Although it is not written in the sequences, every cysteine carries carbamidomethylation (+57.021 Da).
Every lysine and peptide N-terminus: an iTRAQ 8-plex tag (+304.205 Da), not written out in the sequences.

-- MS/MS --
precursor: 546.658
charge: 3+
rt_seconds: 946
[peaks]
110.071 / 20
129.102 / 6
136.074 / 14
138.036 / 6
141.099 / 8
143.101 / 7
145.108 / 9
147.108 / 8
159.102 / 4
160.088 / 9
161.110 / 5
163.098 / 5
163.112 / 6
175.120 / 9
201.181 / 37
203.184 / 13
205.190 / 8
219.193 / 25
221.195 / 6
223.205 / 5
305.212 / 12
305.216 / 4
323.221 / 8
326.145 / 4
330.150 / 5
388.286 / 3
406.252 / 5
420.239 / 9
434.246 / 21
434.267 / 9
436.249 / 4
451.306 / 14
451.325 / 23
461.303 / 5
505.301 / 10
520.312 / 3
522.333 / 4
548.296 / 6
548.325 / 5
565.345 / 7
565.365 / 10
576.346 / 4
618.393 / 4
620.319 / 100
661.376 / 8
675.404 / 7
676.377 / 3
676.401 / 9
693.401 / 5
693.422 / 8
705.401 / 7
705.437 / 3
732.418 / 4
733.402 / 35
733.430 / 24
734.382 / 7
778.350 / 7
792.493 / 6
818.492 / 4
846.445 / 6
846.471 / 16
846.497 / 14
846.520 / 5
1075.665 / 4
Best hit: EADLLVQNK
Probability correct: 99%
Mods: only the fixed ones | Elemental formula: C58[13C]14H124N18[15N]2O22 | Bonds covered: 7 of 8 | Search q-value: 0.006 | Residues whose order the peaks leave open: E1-A2
Fragment matches: 451.325 y1; 565.365 y2; 693.422 y3; 792.493 y4; 505.301 b2; 620.319 b3; 733.402 b4; 846.497 b5; 548.325 y2-NH3; 676.401 y3-NH3; 818.492 a5; 305.216 intact tag

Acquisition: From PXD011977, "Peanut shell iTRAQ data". The biological source of the sample is Arachis hypogaea. Sample conditions: run type: fraction series; material: shell; extract: high-pH reversed-phase peptide fraction; itraq channels: mixed treatment conditions. Peptides were generated by digestion with trypsin. Instrument: TripleTOF 5600.